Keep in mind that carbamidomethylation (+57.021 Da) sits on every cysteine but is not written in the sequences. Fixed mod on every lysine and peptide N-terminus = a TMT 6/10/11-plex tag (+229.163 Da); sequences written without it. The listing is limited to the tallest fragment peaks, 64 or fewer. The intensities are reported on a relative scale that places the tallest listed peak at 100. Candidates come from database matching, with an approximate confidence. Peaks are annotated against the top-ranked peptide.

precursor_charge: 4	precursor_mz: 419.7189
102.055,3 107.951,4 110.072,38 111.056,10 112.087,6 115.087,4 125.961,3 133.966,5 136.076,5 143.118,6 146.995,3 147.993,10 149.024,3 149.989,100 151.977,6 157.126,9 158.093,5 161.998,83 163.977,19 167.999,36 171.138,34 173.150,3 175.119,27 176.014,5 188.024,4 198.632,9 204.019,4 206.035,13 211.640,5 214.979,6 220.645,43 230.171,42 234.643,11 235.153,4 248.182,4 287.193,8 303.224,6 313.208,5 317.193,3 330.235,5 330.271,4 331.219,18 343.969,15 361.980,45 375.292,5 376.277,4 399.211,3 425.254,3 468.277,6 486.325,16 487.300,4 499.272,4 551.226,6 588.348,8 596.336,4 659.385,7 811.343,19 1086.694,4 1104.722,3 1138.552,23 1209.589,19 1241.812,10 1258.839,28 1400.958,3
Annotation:
- 175.119: y1 +R
- 551.226: y4 +SCE
- 811.343: y6 +PY
- 331.219: b1 +T
- 468.277: b2 +H
- 234.643: b2^2
- 596.336: b4 +AG
- 158.093: y1-NH3
- 303.224: a1
- 102.055: immonium E
- 110.072: immonium H
- 112.087: immonium R-NH3
- 136.076: immonium Y
- 230.171: cleaved tag
Peptide: THAGLRPYSCER
Certainty: secure
Modifications: only the fixed ones
Molecular formula: C68[13C]4H115N22[15N]O21S
Monoisotopic mass: 1674.8463 Da
Mass error: +0.1 ppm
Backbone bonds with an ion: 6 of 11
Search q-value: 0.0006
Species: Homo sapiens
Measured neutral mass: 1674.846 Da
Residues the ladder does not order: A3-G4, L5-R6, P7-Y8, S9-E11

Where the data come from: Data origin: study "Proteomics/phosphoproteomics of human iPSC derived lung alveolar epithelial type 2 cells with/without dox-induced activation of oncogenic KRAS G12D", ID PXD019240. The biological material was derived from Homo sapiens. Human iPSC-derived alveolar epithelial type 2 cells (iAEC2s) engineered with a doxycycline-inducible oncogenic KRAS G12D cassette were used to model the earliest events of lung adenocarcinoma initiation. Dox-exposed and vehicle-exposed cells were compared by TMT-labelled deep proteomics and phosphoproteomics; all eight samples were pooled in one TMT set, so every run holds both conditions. Digestion of the proteins employed trypsin. Source instrument: Q Exactive HF-X. Fragment peaks have been charge-reduced to 1+ wherever their charge could be determined.